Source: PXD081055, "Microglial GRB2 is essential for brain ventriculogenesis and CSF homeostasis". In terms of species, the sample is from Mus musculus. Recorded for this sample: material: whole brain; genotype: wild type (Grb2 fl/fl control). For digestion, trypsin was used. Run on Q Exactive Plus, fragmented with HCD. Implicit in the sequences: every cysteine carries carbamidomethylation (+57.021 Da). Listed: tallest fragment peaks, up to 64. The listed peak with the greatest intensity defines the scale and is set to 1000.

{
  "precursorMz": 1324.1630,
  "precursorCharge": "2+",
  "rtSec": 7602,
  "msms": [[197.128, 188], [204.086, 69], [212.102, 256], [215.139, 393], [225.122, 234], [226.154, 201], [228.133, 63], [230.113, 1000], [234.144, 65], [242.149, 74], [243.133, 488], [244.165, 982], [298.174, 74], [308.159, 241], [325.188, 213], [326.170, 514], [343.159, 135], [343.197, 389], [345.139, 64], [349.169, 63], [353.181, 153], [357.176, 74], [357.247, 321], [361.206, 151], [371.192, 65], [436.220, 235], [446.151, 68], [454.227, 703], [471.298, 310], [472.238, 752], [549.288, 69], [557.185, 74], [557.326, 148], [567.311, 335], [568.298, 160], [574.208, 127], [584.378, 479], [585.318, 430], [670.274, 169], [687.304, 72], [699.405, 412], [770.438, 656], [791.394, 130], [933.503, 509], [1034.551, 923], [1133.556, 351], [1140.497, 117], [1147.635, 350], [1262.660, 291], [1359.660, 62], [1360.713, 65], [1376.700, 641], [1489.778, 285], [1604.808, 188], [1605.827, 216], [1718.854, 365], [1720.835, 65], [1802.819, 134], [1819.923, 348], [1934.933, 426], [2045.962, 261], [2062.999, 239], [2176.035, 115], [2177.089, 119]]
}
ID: EITQIQDTNDINDITYADLNLPK [0.99]
Mods: none
Mass error: +3.4 ppm
Explained intensity: 82%
Observed mass: 2646.311 Da
Residues the ladder does not order: E1-I2, T3-Q4, P22-K23
Peak annotations:
  212.102 internal TQ-H2O
  215.139 a2
  225.122 b2-H2O
  226.154 y2-H2O
  228.133 internal IN
  230.113 internal TQ
  242.149 internal QI
  243.133 b2
  244.165 y2
  325.188 internal NLP
  326.170 b3-H2O
  343.159 internal NDI
  343.197 internal ITQ
  345.139 internal QDT
  357.176 internal IQD
  357.247 y3
  446.151 internal DTND
  454.227 b4-H2O
  471.298 y4
  472.238 b4
  557.326 a5
  567.311 b5-H2O
  568.298 b5-NH3
  584.378 y5
  585.318 b5
  699.405 y6
  770.438 y7
  933.503 y8
  1034.551 y9
  1140.497 b10-H2O
  1147.635 y10
  1262.660 y11
  1359.660 y12-NH3
  1376.700 y12
  1489.778 y13
  1604.808 y14
  1718.854 y15
  1819.923 y16
  1934.933 y17
  2062.999 y18
  2176.035 y19